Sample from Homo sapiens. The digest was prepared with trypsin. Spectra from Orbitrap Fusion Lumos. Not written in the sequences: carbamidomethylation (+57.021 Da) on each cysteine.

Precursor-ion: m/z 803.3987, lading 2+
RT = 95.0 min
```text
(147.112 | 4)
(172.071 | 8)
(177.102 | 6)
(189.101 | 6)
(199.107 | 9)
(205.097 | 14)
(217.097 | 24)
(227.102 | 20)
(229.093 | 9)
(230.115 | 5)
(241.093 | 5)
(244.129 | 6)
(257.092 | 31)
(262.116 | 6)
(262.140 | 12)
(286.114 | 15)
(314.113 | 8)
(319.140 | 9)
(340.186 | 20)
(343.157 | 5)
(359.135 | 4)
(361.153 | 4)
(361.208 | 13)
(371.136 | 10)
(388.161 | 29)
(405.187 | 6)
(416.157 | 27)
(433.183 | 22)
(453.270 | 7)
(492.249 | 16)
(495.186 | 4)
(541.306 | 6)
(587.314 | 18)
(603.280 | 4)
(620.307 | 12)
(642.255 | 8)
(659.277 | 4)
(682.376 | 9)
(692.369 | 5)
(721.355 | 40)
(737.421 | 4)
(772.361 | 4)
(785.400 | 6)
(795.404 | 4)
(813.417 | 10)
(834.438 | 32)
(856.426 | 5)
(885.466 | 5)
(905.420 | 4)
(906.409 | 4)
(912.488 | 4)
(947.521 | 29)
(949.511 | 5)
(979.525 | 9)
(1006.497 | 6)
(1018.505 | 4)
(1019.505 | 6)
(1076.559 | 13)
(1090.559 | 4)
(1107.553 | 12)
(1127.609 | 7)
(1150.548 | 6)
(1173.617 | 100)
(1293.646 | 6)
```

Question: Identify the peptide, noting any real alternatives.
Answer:
* FGGGNPELLTQMVS[+27.9949]K, 0.90

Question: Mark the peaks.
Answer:
  1173.617 y10
  721.355 y6
  834.438 y7
  947.521 y8
  416.157 b5-NH3
  433.183 b5
  340.186 internal-PEL
  227.102 internal-PE
  587.314 y10 2+
  492.249 y4
  286.114 internal-GGGN
  205.097 b2
  1076.559 y9
  361.208 y3
  262.140 y2
  620.307 y5
  229.093 internal-GGN
  682.376 internal-PELLTQ
  319.140 b4
  199.107 internal-PE-CO
  642.255 b7-NH3
  172.071 internal-GN
  453.270 internal-PELL
  177.102 a2
  244.129 y2-H2O
  405.187 a5
  262.116 b3
  230.115 internal-TQ
  147.112 y1
  772.361 b8
  361.153 internal-TQM
  603.280 y5-NH3
  659.277 b7

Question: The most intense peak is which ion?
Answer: The peak at m/z 1173.617 belongs to y10, i.e. the last 10 residues (PELLTQMVSK), charge 1+.